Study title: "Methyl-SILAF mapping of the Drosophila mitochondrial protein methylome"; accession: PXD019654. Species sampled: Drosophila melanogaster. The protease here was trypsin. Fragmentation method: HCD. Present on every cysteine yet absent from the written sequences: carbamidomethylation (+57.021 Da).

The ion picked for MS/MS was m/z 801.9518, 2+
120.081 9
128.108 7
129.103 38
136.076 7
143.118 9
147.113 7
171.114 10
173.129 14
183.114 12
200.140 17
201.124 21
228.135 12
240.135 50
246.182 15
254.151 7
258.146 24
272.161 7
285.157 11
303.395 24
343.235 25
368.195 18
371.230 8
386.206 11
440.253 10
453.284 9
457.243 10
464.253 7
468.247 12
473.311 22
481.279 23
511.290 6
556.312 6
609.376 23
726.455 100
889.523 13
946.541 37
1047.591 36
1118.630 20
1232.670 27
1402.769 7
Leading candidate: VTGLNATGYPGVNLKV
Assignment confidence: secure, 99%
Other possibilities: nothing close
Modifications: none; Theoretical neutral mass: 1601.8777 Da; Mass error: +7.1 ppm; Matched intensity: 83%; Bond coverage: 10 of 15
Peaks accounted for: {"imm Y": 136.076, "internal GL-28": 143.118, "internal GL": 171.114, "a2": 173.129, "b2-18": 183.114, "internal LN-28": 200.140, "b2": 201.124, "internal LN": 228.135, "b3-18": 240.135, "y2": 246.182, "internal PGV": 254.151, "b3": 258.146, "internal TGL": 272.161, "internal GLN": 285.157, "a4": 343.235, "internal PGVN": 368.195, "b4": 371.230, "internal TGLN": 386.206, "b5-17": 468.247, "y4": 473.311, "internal PGVNL": 481.279, "b6": 556.312, "internal PGVNLK": 609.376, "y7": 726.455, "y8": 889.523, "y9": 946.541, "y10": 1047.591, "y11": 1118.630, "y12": 1232.670, "y14": 1402.769}